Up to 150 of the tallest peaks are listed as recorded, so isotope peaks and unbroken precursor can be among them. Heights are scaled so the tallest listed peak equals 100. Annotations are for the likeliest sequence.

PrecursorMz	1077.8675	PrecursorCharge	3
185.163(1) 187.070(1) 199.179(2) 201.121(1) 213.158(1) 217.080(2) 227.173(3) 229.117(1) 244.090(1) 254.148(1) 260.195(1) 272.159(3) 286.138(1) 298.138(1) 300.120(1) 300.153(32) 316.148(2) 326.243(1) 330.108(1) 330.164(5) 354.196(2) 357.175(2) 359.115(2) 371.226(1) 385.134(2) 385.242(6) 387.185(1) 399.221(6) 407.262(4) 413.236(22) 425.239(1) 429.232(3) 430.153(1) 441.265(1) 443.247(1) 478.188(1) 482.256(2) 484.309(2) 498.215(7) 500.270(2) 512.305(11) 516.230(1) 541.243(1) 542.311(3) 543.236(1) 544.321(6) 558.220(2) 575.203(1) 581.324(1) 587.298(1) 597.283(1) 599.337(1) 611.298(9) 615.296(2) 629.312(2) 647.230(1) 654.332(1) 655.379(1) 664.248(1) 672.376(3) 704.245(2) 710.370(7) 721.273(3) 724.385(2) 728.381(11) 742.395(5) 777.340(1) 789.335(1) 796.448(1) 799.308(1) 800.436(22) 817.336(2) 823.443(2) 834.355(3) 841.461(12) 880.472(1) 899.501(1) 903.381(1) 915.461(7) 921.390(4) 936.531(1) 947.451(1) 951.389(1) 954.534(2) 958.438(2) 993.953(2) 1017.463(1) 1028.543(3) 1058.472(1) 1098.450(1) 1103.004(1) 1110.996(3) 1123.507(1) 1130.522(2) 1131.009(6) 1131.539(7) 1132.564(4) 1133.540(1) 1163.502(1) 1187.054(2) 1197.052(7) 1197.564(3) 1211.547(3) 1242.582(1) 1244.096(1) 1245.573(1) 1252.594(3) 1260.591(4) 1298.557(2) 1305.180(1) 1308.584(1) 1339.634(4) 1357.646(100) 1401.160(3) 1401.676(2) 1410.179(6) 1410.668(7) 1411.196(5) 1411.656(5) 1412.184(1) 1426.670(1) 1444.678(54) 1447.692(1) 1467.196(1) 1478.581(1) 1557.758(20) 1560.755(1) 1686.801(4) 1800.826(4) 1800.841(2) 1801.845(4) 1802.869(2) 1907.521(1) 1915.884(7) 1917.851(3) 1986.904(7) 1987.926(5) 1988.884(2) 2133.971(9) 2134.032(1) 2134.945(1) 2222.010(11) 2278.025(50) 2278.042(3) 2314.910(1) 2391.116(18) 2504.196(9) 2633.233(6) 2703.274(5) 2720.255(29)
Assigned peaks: y2 = 260.195, y3 = 407.262, y4 = 544.321, y5 = 672.376, y7 = 800.436, y8 = 915.461, y9 = 1028.543, y10 = 1131.539, y11 = 1260.591, y12 = 1357.646, y13 = 1444.678, y14 = 1557.758, y15 = 1686.801, y16 = 1800.841, y17 = 1915.884, y17++ = 958.438, y18 = 1986.904, y18++ = 993.953, y19 = 2133.971, y20++ = 1110.996, y21 = 2278.042, y22 = 2391.116, y23 = 2504.196, y23++ = 1252.594, y24 = 2633.233, y25 = 2720.255, y26++ = 1410.179, b2 = 187.070, b3 = 300.153, b4 = 413.236, b5 = 512.305, b6 = 599.337, b7 = 728.381, b8 = 841.461, b9 = 954.534, y11-H2O = 1242.582, y12-H2O = 1339.634, y13-H2O = 1426.670, y21-H2O++ = 1130.522, y21-NH3++ = 1131.009, y22-H2O++ = 1187.054, y23-NH3++ = 1244.096, y26-H2O++ = 1401.160, b6-H2O = 581.324, b7-H2O = 710.370, b8-H2O = 823.443, b9-H2O = 936.531, a3 = 272.159, a4 = 385.242, a5 = 484.309, int(IV-CO) = 185.163, int(II-CO) = 199.179, int(LS) = 201.121, int(IV) = 213.158, int(SE) = 217.080, int(II) = 227.173, int(DI) = 229.117, int(NE) = 244.090, int(LDG) = 286.138, int(VSE-H2O) = 298.138, int(VSE) = 316.148, int(IIV) = 326.243, int(PEC) = 330.108, int(SEL) = 330.164, int(NEL) = 357.175, int(DNE) = 359.115, int(LLGS) = 371.226, int(IVSE) = 429.232, int(ADNE) = 430.153, int(DIIV) = 441.265, int(SELL) = 443.247, int(PECLD) = 558.220
Plausible peptides:
- ADIIVSELLGSFADNELSPECLDGAQHFLK, very strong, 99%
PTMs: none; Molecular formula: C143H223N35O48S; Theoretical neutral mass: 3230.5805 Da; Explained intensity: 70%; Organism: Homo sapiens

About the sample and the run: The sample originates from Homo sapiens. Experimental condition: strain: LS174T; material: colon epithelial cell line. Protease used: trypsin. The mass spectrometer was Q Exactive. The software merged each recognised isotope cluster into one peak at charge 1.